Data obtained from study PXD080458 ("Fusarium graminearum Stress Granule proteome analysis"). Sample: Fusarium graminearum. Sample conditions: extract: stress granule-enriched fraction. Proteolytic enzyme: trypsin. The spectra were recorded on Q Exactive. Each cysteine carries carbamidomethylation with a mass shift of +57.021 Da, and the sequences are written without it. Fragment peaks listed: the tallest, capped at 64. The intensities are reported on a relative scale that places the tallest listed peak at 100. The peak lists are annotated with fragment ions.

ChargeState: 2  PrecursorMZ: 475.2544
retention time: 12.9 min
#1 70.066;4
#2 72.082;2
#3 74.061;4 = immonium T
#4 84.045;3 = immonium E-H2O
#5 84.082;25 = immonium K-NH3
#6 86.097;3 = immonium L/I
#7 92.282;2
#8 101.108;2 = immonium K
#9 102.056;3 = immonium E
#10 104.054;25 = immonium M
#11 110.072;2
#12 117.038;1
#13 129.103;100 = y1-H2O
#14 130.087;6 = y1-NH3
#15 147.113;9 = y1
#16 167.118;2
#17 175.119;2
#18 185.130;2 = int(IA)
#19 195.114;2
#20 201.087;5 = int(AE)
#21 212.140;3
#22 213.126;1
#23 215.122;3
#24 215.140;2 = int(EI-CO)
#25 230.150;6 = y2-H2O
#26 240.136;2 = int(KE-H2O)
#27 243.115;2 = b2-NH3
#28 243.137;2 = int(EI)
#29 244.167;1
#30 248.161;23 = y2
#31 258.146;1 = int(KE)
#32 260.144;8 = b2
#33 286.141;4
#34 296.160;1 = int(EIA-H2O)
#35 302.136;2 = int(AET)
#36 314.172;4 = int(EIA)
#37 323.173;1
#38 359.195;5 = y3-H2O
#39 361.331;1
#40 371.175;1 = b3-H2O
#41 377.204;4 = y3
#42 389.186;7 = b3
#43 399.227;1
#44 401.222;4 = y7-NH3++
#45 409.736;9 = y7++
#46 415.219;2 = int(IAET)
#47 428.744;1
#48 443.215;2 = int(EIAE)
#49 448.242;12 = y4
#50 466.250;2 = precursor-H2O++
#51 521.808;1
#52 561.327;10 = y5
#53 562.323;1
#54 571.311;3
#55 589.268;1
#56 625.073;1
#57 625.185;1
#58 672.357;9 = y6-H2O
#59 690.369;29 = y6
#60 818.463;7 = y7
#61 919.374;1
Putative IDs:
* MKEIAETK (99%)
Elemental formula: C40H72N10O14S
Calculated monoisotopic mass: 948.4950 Da
Explained intensity: 89%
Cleavages seen: 7 of 7
Taxon: Gibberella zeae
Precursor neutral mass: 948.494 Da
Residues whose order the peaks leave open: none